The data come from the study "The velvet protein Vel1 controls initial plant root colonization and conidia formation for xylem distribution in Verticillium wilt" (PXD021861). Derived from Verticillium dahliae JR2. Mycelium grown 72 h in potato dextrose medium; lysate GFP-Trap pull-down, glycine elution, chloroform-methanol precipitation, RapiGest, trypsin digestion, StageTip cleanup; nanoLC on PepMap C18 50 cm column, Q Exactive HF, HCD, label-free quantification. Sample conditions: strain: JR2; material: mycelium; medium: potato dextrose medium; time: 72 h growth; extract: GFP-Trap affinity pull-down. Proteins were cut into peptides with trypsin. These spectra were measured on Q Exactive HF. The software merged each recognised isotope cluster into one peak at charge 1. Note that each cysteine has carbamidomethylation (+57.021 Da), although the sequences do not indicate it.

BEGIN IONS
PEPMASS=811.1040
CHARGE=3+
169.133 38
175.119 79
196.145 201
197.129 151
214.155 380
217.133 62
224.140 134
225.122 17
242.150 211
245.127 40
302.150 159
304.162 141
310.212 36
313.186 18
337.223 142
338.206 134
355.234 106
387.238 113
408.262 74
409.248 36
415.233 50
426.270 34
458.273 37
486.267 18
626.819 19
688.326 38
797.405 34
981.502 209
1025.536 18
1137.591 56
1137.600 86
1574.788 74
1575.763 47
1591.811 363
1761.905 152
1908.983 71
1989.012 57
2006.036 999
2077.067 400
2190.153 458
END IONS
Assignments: 175.119 -> y1, 304.162 -> y2, 688.326 -> y6, 981.502 -> y9, 1137.600 -> y10, 626.819 -> y11^2, 1591.811 -> y14, 1761.905 -> y16, 1908.983 -> y17, 2006.036 -> y18, 2077.067 -> y19, 2190.153 -> y20, 242.150 -> b2, 355.234 -> b3, 426.270 -> b4, 1574.788 -> y14-NH3, 1989.012 -> y18-NH3, 224.140 -> b2-H2O, 225.122 -> b2-NH3, 337.223 -> b3-H2O, 338.206 -> b3-NH3, 408.262 -> b4-H2O, 409.248 -> b4-NH3, 214.155 -> a2, 169.133 -> PV-CO internal, 197.129 -> PV internal, 217.133 -> PF-CO internal, 245.127 -> PF internal, 302.150 -> PFG internal, 415.233 -> PFGI internal
Peptide call: QIIAPFGIPIEDRPPVPSAEER
Confidence: 99%
PTMs: none
Chemical formula: C110H175N29O33
Calculated mass: 2430.2907 Da
Intensity explained: 89%
Bond coverage: 12 of 21
Species: Verticillium dahliae
Order taken from the database: Q1-I2, G7-I8, P9-E11, P14-V16, P17-E20